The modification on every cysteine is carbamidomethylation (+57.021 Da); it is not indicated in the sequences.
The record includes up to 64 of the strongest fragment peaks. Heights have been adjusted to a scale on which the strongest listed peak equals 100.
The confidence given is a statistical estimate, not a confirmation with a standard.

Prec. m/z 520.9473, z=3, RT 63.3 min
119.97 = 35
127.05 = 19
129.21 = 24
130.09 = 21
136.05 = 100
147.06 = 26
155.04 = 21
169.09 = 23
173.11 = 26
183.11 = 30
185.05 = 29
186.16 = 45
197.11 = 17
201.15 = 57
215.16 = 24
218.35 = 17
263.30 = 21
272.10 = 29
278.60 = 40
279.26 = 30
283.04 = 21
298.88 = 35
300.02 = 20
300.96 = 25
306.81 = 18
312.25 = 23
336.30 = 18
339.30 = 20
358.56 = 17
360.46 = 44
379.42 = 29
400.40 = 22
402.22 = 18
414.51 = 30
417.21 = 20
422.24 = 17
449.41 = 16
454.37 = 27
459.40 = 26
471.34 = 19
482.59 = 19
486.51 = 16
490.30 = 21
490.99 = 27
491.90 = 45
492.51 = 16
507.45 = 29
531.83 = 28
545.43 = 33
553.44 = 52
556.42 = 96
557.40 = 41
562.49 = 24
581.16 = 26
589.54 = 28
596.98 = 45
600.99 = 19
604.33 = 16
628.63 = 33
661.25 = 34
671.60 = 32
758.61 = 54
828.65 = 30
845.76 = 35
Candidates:
- GPTLLAYSSDPVAAAK (99%)
Mods: none; Theoretical neutral mass: 1559.8195 Da; Matched intensity: 29%; Cleavages seen: 10 of 15; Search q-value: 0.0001; Protein match: Large ribosomal subunit protein uL10 (rplJ, A9W8N6); Location: 76-91; Organism: Methylorubrum extorquens; Neutral mass: 1559.820 Da; Order not fixed by the main ion series: G1-L4, A15-K16
Fragment annotation:
immonium Y: 136.05
y2: 218.35
y4: 360.46
y5: 459.40
b5: 482.59
b6: 553.44
y6: 556.42
y6 M+1: 557.40
y12 2+: 596.98
y7: 671.60
y8: 758.61
y9: 845.76

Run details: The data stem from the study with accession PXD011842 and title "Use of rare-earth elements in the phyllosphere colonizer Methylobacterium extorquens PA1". organism=Methylorubrum extorquens PA1. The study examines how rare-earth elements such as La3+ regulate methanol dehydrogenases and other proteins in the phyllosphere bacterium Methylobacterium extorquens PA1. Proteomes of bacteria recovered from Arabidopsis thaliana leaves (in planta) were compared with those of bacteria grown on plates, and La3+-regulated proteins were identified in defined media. Recorded for this sample: strain: PA1; material: bacterial cells. Proteolytic enzyme: trypsin. The peptide ions were fragmented by HCD; the mass spectrometer was Orbitrap Fusion. Fragment masses are of low resolution, good to about 0.5 m/z.